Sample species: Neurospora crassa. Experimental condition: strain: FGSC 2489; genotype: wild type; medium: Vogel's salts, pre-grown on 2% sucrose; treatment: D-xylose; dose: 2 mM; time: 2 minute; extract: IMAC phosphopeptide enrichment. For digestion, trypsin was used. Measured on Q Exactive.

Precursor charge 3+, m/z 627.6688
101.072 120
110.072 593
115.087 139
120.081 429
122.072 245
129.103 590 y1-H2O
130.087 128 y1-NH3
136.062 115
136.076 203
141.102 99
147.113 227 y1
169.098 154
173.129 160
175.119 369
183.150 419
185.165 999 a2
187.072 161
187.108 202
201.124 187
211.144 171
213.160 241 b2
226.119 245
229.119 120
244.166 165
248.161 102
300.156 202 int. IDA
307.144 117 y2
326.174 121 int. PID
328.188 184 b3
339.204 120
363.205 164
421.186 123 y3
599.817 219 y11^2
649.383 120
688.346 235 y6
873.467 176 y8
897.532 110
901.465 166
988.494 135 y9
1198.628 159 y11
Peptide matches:
* VIDALGNPIDGKGPINC[Carbamidomethyl]K - 99%
Formula: C81H137N23O26S
Calculated monoisotopic mass: 1879.9826 Da
Error: +1.1 ppm
Cleavages seen: 9 of 17
Protein match: ATP synthase subunit alpha, mitochondrial (atp-1, P37211)
Protein positions: 148-165
Taxon: Neurospora crassa
Stretches of unproven order: V1-I2, A4-N7, P8-I9, G11-K12, G13-I15